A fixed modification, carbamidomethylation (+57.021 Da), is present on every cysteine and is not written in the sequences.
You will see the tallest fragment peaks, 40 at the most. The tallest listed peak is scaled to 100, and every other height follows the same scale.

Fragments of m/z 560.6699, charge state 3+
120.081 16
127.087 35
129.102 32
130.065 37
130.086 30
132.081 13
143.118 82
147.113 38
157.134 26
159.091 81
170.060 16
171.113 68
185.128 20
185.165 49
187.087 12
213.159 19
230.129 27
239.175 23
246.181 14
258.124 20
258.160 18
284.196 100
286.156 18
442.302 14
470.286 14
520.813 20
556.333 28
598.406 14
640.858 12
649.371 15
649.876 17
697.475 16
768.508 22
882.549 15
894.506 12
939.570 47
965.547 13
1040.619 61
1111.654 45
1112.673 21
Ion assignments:
* 147.113 = y1 +K
* 246.181 = y2 +V
* 442.302 = y4 +PV
* 598.406 = y5 +R
* 697.475 = y6 +V
* 768.508 = y7 +A
* 882.549 = y8 +N
* 939.570 = y9 +G
* 470.286 = y9++
* 1040.619 = y10 +T
* 520.813 = y10++
* 1111.654 = y11 +A
* 556.333 = y11++
* 649.371 = y12++ +W
* 171.113 = b2 +GL
* 284.196 = b3 +L
* 129.102 = y1-H2O
* 130.086 = y1-NH3
* 640.858 = y12-NH3++
* 143.118 = a2
* 185.165 = int(LV-CO)
* 213.159 = int(LV)
* 230.129 = int(WA-CO)
* 258.124 = int(WA)
* 258.160 = int(VW-CO)
* 286.156 = int(VW)
* 159.091 = Imm-W
* 649.876 = y12++ isotope
Putative peptide: GLLVWATGNAVRPVVK [almost certain]
Formula: C78H130N22O19 | Explained intensity: 79% | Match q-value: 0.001 | Termini: one end was not made by the enzyme | Order not shown by the fragments: G1-L2, P13-V14

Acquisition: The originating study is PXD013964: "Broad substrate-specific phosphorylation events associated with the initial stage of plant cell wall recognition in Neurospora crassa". Species sampled: Neurospora crassa. Sample conditions: strain: FGSC 2489; genotype: wild type; medium: Vogel's salts, pre-grown on 2% sucrose; treatment: glucomannodextrins; dose: 2 mM; time: 2 minute. The proteins had been digested by trypsin. The data come from Q Exactive.